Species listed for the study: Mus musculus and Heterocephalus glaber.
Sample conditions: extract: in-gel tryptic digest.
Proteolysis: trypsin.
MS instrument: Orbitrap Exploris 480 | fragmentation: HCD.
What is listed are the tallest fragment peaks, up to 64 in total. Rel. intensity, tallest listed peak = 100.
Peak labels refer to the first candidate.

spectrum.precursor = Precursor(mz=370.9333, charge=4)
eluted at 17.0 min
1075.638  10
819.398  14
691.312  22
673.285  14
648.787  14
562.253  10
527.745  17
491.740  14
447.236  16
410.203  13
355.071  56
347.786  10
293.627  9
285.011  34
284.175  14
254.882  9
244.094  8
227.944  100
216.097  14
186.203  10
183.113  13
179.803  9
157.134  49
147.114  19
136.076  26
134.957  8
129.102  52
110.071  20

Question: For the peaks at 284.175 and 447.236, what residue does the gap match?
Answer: The difference is 163.061, which corresponds to tyrosine (Y), residue mass 163.063.

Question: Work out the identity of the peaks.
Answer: 147.114 -> y_1 +K | 284.175 -> y_2 +H | 447.236 -> y_3 +Y | 562.253 -> y_4 +D | 691.312 -> y_5 +E | 819.398 -> y_6 +K | 410.203 -> y_6++ | 491.740 -> y_7++ +Y | 648.787 -> y_10++ +NEA | 129.102 -> y_1-H2O | 673.285 -> y_5-H2O | 157.134 -> a_2 | 216.097 -> NE-CO internal | 244.094 -> NE internal | 110.071 -> imm. H | 136.076 -> imm. Y

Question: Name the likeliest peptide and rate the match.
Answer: AINEAYKEDYHK
Posterior probability: 0.99
Other contenders: none

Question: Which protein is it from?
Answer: Annexin A6 (Anxa6, P14824, Mus musculus), residues 472 to 483; number of other genes with the same peptide: 3.

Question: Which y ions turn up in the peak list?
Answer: y1, y2, y3, y4, y5, y6, y7 and y10.

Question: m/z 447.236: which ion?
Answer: m/z 447.236 is labelled y_3, which refers to the last 3 residues (YHK), charge 1+.

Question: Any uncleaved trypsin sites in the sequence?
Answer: Cleavage did not occur after K7; the total is 1.